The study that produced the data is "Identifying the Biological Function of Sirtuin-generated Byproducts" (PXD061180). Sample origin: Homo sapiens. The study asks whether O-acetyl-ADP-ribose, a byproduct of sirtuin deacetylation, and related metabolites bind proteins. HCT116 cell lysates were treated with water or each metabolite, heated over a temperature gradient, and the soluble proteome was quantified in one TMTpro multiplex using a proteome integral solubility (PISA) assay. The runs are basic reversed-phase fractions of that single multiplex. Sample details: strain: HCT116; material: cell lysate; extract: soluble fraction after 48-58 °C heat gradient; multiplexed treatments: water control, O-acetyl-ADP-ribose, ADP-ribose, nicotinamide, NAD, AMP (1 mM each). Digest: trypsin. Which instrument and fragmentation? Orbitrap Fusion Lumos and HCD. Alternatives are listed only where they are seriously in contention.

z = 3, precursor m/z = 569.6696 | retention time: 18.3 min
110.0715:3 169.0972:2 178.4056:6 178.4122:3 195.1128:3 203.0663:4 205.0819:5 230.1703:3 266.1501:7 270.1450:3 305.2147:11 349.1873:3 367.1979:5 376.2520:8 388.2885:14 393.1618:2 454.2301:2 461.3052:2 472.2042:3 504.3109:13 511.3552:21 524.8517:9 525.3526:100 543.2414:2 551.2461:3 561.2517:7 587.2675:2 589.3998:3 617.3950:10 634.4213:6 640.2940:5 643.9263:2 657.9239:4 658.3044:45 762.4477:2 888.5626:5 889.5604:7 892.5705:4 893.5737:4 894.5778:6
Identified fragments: 205.08 = y2 +DA | 393.16 = y4 +TS | 561.25 = y6 +PA | 658.30 = y7 +P | 376.25 = b1 +[TMTpro]-A | 504.31 = b2 +Q | 617.40 = b3 +L | 525.35 = b4++ +K[TMTpro] | 657.92 = b7++ +PPA | 543.24 = y6-H2O | 640.29 = y7-H2O | 589.40 = a3 | 169.10 = PA internal | 195.11 = PP internal | 203.07 = SD internal | 266.15 = PPA internal | 270.15 = PAT internal | 367.20 = PPAT internal | 454.23 = PPATS internal | 472.20 = PATSD internal | 305.21 = whole tag
Proposed sequence: [TMTpro]-AQLK[TMTpro]PPATSDA, high, 99%
Modified residues: a TMTpro tag on the N-terminus and a TMTpro tag on K4
Elemental formula: C63[13C]14H129N15[15N]4O23
Monoisotopic mass: 1705.9860 Da
Mass error: +0.6 ppm
Bonds covered: 7 of 10
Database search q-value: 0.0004
Protein: Integrin alpha-5 (ITGA5, P08648)
Position in protein: 1039-1049
Species: Homo sapiens
Precursor neutral mass: 1705.987 Da
Order taken from the database: P6-A7, T8-S9, D10-A11